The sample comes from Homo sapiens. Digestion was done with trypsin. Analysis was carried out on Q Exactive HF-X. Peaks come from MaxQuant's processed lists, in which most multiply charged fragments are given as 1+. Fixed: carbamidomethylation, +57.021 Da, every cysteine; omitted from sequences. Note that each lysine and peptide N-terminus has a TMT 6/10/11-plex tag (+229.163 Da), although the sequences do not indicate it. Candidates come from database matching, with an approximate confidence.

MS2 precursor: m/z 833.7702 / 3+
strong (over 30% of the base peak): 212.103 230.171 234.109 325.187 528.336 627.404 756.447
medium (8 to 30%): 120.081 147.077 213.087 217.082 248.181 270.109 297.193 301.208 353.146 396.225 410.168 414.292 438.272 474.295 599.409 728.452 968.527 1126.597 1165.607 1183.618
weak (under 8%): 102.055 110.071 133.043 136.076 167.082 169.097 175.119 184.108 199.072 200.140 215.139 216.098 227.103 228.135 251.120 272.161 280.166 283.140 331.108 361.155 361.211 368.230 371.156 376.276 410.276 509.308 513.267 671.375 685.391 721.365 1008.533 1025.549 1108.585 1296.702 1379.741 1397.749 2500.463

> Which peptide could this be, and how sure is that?
ALNVEPDGTGLTCSLAPNIISQ (prob. 99%)

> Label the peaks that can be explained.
{"147.077": "y1+", "234.109": "y2+", "671.375": "y6+", "301.208": "b1+", "414.292": "b2+", "528.336": "b3+", "627.404": "b4+", "756.447": "b5+", "968.527": "b7+", "1025.549": "b8+", "1126.597": "b9+", "1183.618": "b10+", "1296.702": "b11+", "1397.749": "b12+", "216.098": "y2-H2O+", "217.082": "y2-NH3+", "1108.585": "b9-H2O+", "1165.607": "b10-H2O+", "1379.741": "b12-H2O+", "599.409": "a4+", "728.452": "a5+", "169.097": "internal AP", "184.108": "internal PN-CO", "200.140": "internal LN-CO", "212.103": "internal PN", "213.087": "internal PD", "215.139": "internal LT", "227.103": "internal EP", "228.135": "internal LN", "270.109": "internal PDG", "272.161": "internal TGL", "283.140": "internal APN", "325.187": "internal PNI", "361.155": "internal CSL", "371.156": "internal PDGT", "396.225": "internal LAPN", "438.272": "internal PNII", "102.055": "immonium E", "133.043": "immonium C(cam)", "230.171": "intact tag"}

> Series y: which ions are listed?
y1, y2 and y6.